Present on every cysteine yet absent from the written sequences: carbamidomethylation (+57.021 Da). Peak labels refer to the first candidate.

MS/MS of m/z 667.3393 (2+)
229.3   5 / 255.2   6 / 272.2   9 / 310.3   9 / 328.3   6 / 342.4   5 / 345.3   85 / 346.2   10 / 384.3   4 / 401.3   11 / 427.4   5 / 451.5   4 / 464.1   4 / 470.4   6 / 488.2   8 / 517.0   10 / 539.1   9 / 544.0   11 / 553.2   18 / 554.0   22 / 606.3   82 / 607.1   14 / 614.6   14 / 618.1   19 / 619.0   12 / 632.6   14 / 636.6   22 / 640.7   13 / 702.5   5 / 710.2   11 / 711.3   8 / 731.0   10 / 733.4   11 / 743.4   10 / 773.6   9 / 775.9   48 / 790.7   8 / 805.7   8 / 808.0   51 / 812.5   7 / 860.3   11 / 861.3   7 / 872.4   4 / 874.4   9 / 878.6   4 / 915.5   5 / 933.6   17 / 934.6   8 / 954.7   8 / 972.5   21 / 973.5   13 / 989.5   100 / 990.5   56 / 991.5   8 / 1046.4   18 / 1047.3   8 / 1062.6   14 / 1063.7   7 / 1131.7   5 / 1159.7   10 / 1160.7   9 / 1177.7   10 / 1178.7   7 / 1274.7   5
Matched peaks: [(989.5, "b9"), (345.3, "y3"), (990.5, "b9 13C"), (972.5, "b9-NH3"), (1046.4, "b10"), (933.6, "y9"), (1062.6, "y10"), (973.5, "b9-NH3 13C"), (733.4, "y7"), (401.3, "b3"), (1159.7, "b11"), (1177.7, "y11"), (874.4, "b8"), (272.2, "b2"), (1047.3, "b10 13C"), (934.6, "y9 13C"), (488.2, "b4"), (1178.7, "y11 13C"), (1063.7, "y10 13C"), (470.4, "b4-H2O"), (328.3, "y3-NH3"), (255.2, "b2-NH3"), (702.5, "b6"), (915.5, "y9-H2O"), (384.3, "b3-NH3")]
Match: RN[+0.9840]ESLTATDGLR
Confidence in the match: near certain
Mods: deamidation on N2 | Matched intensity: 46% | Protein match: SH3 and PX domain-containing protein 2A (SH3PXD2A, Q5TCZ1) | Protein positions: 999-1010 | Species: Homo sapiens | Observed mass: 1332.664 Da | Residues whose order the peaks leave open: A7-T8

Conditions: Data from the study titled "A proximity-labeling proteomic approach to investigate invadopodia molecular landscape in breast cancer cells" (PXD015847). The sample was taken from Homo sapiens. Sample details: strain: MDA-MB-231; material: cells; extract: avidin pulldown of biotinylated proteins. Proteolysis was carried out with trypsin. Data were collected on LTQ Orbitrap Velos. Fragment m/z values are accurate only to about 0.5.